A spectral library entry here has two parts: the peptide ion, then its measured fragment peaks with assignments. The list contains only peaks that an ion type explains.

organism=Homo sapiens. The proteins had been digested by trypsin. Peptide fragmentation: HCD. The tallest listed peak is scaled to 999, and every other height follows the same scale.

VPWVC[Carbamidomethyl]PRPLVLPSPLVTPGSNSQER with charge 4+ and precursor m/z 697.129
{197.129, 78} (b2+);
{201.123, 66} (VT internal);
{211.144, 134} (PL internal);
{256.145, 35} (PW-CO internal);
{264.134, 37} (PSP-H2O internal);
{282.145, 24} (PSP internal);
{284.139, 96} (PW internal);
{310.212, 55} (PLV internal);
{383.209, 116} (b3+);
{395.229, 68} (LPSP internal);
{437.705, 122} (y8++);
{482.280, 48} (b4+);
{494.294, 33} (PSPLV internal);
{519.252, 38} (y4+);
{633.300, 41} (y5+);
{642.301, 33} (b5+);
{659.379, 62} (b11++);
{720.327, 96} (y6+);
{742.426, 49} (b13-H2O++);
{751.421, 79} (b13++);
{777.349, 257} (y7+);
{874.402, 999} (y8+);
{975.452, 177} (y9+);
{1074.525, 61} (y10+);
{1105.587, 29} (b9+);
{1204.656, 37} (b10+);
{1317.754, 119} (b11+)
Conf.: 0.99

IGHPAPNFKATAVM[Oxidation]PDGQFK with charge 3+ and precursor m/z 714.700
{110.072, 999} (immonium H);
{120.081, 277} (immonium F);
{129.103, 498} (y1-H2O+);
{130.086, 134} (y1-NH3+);
{143.118, 166} (a2+);
{147.113, 299} (y1+);
{212.104, 104} (PN internal);
{235.119, 128} (HP internal);
{277.154, 240} (y2-NH3+);
{294.182, 109} (y2+);
{308.172, 901} (b3+);
{476.263, 131} (b5+);
{479.262, 159} (y4+);
{691.340, 445} (y6+);
{774.376, 118} (y7-CH4SO+);
{801.913, 101} (y15-CH4SO++);
{833.918, 207} (y15++);
{834.426, 310} (b8+);
{838.373, 133} (y7+);
{860.438, 141} (y16-H2O++);
{885.966, 201} (y17-CH4SO++);
{917.964, 377} (y17++);
{918.463, 463} (y17++ iso1)
Conf.: 0.99

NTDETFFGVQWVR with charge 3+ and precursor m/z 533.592
{120.081, 999} (immonium F);
{129.103, 107} (GV-CO internal);
{157.097, 41} (GV internal);
{159.092, 66} (immonium W);
{175.119, 283} (y1+);
{188.103, 66} (a2+);
{205.098, 57} (FG internal);
{216.098, 148} (b2+);
{217.081, 44} (TD internal);
{245.077, 51} (DE internal);
{257.161, 49} (y2-NH3+);
{274.187, 128} (y2+);
{285.156, 37} (GVQ internal);
{294.666, 37} (y4++);
{328.114, 110} (TDE-H2O internal);
{346.124, 80} (TDE internal);
{443.240, 44} (y3-NH3+);
{460.267, 516} (y3+);
{543.206, 107} (b5-H2O+);
{561.218, 81} (b5+);
{570.313, 72} (y4-H2O+);
{571.300, 182} (y4-NH3+);
{588.326, 941} (y4+);
{687.394, 171} (y5+);
{690.272, 149} (b6-H2O+);
{708.283, 85} (b6+);
{727.388, 68} (y6-NH3+);
{744.415, 759} (y6+);
{891.483, 262} (y7+);
{894.360, 58} (b8-H2O+);
{895.349, 93} (b8-NH3+)
Conf.: 0.99

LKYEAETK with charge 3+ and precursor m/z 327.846
{129.103, 999} (y1-H2O+);
{130.086, 222} (y1-NH3+);
{136.076, 506} (immonium Y);
{147.113, 317} (y1+);
{230.150, 177} (y2-H2O+);
{242.186, 59} (b2+);
{248.161, 695} (y2+);
{265.118, 62} (YE-CO internal);
{293.114, 87} (YE internal);
{359.194, 519} (y3-H2O+);
{377.205, 64} (y3+);
{425.717, 76} (y7-H2O++);
{426.212, 279} (y7-NH3++);
{430.224, 59} (y4-H2O+);
{434.724, 393} (y7++);
{448.240, 225} (y4+);
{559.278, 55} (y5-H2O+);
{577.280, 178} (y5+);
{722.335, 71} (y6-H2O+);
{740.347, 423} (y6+)
Conf.: 0.99